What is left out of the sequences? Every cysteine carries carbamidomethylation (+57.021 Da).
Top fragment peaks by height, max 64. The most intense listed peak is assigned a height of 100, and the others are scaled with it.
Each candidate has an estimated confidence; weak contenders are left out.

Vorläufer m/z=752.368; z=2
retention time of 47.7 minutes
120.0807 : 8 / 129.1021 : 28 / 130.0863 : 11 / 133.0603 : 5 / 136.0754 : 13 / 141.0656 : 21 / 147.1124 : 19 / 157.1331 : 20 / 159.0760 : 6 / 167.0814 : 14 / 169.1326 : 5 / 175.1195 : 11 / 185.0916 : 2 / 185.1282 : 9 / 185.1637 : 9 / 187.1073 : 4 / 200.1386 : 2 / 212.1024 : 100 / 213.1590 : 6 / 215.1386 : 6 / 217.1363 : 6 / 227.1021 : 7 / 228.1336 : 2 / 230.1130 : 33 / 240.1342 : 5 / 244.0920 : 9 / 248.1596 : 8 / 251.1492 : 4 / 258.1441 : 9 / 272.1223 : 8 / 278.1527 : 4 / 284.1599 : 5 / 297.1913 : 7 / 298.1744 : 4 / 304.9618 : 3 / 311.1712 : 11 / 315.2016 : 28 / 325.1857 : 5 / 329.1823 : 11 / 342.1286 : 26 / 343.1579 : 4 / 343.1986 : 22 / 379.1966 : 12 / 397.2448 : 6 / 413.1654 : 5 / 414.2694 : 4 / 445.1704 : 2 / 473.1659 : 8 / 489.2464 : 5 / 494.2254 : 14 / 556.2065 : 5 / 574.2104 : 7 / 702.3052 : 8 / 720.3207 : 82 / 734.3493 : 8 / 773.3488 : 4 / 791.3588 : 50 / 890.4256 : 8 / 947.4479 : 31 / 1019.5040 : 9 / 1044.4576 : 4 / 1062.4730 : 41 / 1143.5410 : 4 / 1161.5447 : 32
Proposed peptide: GTAIVDGVAPEDMTK [99%]
Mods: none | Molecular formula: C63H106N16O24S | Calculated mass: 1502.7287 Da | Source protein: Dynein regulatory complex subunit 4 (Gas8, Q60779) | Measured neutral mass: 1502.721 Da | Stretches of unproven order: G1-T2, P10-E11
Fragment matches: 129.1021 [y1-H2O], 130.0863 [y1-NH3], 141.0656 [b2-H2O], 147.1124 [y1], 157.1331 [int(AI-CO)], 159.0760 [b2], 185.1282 [int(AI)], 185.1637 [int(IV-CO)], 212.1024 [b3-H2O], 213.1590 [int(IV)], 227.1021 [int(PE)], 228.1336 [int(GVA)], 230.1130 [b3], 248.1596 [y2], 272.1223 [int(VDG)], 315.2016 [a4], 325.1857 [b4-H2O], 342.1286 [int(PED)], 343.1579 [int(DGVA)], 343.1986 [b4], 379.1966 [y3], 413.1654 [int(APED)], 473.1659 [int(PEDM)], 494.2254 [y4], 702.3052 [y6-H2O], 720.3207 [y6], 773.3488 [y7-H2O], 791.3588 [y7], 890.4256 [y8], 947.4479 [y9], 1044.4576 [y10-H2O], 1062.4730 [y10], 1143.5410 [y11-H2O], 1161.5447 [y11]

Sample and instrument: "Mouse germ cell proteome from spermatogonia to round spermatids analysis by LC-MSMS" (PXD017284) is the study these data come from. Sampled organism(s): Mus musculus. Conditions of this sample: material: male germ cells; time: round spermatids; fraction: fraction 1. Protease for the digest: trypsin. Peptides were fragmented with HCD and the spectra were recorded on Q Exactive HF.